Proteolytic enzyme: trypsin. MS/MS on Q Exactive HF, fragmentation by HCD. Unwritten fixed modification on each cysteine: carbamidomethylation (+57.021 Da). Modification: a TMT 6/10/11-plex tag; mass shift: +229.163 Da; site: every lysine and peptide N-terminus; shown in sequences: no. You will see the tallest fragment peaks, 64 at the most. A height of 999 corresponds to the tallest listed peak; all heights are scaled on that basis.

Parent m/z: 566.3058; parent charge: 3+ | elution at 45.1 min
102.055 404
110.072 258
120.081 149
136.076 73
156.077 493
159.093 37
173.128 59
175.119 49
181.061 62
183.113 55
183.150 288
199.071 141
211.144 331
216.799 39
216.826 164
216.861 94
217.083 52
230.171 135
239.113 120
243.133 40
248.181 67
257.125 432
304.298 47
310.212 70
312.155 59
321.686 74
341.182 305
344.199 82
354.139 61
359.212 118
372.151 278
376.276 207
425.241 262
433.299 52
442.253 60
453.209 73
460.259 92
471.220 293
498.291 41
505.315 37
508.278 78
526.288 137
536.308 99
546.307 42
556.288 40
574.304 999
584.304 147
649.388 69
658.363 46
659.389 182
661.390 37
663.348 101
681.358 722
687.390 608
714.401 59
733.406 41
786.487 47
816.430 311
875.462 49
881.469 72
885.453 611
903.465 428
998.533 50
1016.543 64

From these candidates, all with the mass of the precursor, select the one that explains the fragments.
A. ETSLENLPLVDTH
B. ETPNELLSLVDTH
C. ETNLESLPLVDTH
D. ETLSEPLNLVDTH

ETNLESLPLVDTH, choice C. b and y ions that find a matching peak: 11 for A, 7 for B, 15 for C and 7 for D.

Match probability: 0.99
Fragment annotation: 156.077 y1, 257.125 y2, 372.151 y3, 471.220 y4, 584.304 y5, 681.358 y6, 341.182 y6^2+, 881.469 y8, 359.212 b1, 460.259 b2, 574.304 b3, 687.390 b4, 816.430 b5, 903.465 b6, 1016.543 b7, 239.113 y2-H2O, 354.139 y3-H2O, 453.209 y4-H2O, 663.348 y6-H2O, 442.253 b2-H2O, 556.288 b3-H2O, 885.453 b6-H2O, 998.533 b7-H2O, 546.307 a3, 659.389 a4, 875.462 a6, 183.150 int. LP-CO, 199.071 int. ES-H2O, 211.144 int. LP, 217.083 int. ES, 243.133 int. LE, 310.212 int. PLV, 425.241 int. PLVD, 526.288 int. PLVDT, 102.055 immonium E, 110.072 immonium H, 230.171 whole tag